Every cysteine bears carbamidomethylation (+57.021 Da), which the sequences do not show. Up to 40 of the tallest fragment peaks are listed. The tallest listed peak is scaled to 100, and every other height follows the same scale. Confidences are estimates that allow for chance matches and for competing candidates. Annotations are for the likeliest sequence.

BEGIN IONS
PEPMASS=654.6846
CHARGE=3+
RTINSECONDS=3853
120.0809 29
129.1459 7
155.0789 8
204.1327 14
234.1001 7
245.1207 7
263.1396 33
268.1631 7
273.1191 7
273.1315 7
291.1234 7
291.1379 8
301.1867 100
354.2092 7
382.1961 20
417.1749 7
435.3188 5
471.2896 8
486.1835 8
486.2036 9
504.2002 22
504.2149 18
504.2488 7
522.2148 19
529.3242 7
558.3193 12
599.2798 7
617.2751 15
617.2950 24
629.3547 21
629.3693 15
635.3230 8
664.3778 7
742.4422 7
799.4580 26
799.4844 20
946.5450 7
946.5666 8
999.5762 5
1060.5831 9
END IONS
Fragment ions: 204.1327 [y2 +GK]; 301.1867 [y3 +P]; 471.2896 [y5 +GL]; 558.3193 [y6 +S]; 629.3547 [y7 +A]; 742.4422 [y8 +L]; 799.4580 [y9 +G]; 946.5450 [y10 +F]; 1060.5831 [y11 +N]; 664.3778 [y14(2+) +PGI]; 291.1379 [b2 +(+42.01)-TF]; 522.2148 [b5 +SGS]; 635.3230 [b6 +I]; 273.1191 [b2-18]; 417.1749 [b4-18]; 504.2149 [b5-18]; 617.2950 [b6-18]; 263.1396 [a2]; 155.0789 [internal-PG]; 268.1631 [internal-IPG]; 120.0809 [immonium F]
Best match: (+42.01)-TFSGSIPGINFGLASGLPGK
Confidence: 85%
Alternatives: something else (confidence 15%)
Elemental formula: C90H140N22O27
Calculated monoisotopic mass: 1961.0258 Da
Error: +3.1 ppm
Explained intensity: 67%
Bond coverage: 12 of 19

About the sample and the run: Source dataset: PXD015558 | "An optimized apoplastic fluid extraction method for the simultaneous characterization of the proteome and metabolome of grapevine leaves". Source species: Vitis vinifera. Sample conditions: material: leaf apoplastic fluid; extract: apoplastic proteins, methanol/ammonium acetate precipitated, in-gel trypsin digest. enzyme=trypsin. Data were collected on TripleTOF 6600.